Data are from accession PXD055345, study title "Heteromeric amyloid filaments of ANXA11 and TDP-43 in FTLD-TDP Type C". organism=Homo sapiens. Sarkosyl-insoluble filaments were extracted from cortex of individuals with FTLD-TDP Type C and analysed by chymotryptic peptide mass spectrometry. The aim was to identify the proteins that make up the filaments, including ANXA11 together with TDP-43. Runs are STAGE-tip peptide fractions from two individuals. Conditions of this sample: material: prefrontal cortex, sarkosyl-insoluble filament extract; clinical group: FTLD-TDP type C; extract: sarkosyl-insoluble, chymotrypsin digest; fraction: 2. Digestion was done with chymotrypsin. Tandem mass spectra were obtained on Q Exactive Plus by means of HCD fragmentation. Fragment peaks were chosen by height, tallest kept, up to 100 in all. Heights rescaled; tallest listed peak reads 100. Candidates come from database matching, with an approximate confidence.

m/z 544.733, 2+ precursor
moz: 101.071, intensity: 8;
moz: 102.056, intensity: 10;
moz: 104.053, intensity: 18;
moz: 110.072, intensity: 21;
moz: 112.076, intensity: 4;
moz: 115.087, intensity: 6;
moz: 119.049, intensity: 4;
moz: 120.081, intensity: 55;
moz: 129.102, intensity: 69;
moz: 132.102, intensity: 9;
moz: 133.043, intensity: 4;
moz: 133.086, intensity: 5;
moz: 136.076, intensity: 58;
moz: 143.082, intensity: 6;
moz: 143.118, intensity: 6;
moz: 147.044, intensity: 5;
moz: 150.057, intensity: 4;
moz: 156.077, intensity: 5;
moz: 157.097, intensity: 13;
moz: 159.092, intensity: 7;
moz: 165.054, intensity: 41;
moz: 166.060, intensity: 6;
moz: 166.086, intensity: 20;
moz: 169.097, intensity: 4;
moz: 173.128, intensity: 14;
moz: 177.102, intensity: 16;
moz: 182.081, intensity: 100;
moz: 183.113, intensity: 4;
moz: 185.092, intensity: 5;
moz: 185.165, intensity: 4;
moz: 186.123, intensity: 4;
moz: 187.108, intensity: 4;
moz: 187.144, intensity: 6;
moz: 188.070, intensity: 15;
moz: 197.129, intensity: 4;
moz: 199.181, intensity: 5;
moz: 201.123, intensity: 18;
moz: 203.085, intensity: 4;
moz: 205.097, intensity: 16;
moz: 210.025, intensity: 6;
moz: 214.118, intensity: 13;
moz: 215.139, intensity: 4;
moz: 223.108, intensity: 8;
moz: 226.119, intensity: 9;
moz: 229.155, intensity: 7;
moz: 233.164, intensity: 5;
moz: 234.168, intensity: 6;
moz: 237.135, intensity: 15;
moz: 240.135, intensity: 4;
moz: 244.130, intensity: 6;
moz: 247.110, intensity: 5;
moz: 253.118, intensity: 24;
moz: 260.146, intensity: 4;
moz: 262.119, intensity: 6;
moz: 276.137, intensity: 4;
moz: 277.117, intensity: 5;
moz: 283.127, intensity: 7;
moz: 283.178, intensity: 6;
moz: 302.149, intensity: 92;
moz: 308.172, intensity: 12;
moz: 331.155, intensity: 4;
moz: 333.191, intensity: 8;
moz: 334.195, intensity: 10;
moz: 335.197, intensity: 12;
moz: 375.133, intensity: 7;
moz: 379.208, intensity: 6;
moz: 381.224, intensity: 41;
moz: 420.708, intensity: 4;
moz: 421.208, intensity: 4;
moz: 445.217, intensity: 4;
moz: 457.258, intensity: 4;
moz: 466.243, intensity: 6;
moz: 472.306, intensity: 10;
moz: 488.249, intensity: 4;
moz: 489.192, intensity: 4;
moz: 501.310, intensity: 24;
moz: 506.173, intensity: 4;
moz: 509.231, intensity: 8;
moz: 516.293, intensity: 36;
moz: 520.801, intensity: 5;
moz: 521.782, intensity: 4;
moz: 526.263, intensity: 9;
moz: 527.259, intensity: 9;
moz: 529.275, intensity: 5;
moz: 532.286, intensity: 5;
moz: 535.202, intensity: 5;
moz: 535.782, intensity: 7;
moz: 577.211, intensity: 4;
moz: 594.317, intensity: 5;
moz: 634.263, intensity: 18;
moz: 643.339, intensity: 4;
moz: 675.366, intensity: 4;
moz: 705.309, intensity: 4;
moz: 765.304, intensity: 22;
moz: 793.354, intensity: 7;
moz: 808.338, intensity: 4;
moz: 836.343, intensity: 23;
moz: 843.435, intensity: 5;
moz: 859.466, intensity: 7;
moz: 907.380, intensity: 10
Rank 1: KMC(+57.02)DVMAAY
Probability correct: 0.99
Close rivals: none
Modifications: carbamidomethylation on C3 | Molecular formula: C45H73N11O14S3 | Share of listed intensity explained: 24% | Bonds covered: 6 of 8 | From protein: AP-2 complex subunit mu (AP2M1, Q96CW1) | Protein's organism: Homo sapiens | Neutral mass: 1087.451 Da
Identified fragments:
104.053: imm M
133.043: imm C(cam)
136.076: imm Y
182.081: y(1)
253.118: y(2)
260.146: b(2)
375.133: C(+57.02)DV internal
506.173: MC(+57.02)DV internal
535.202: b(4)
634.263: b(5)
765.304: b(6)
836.343: b(7)
907.380: b(8)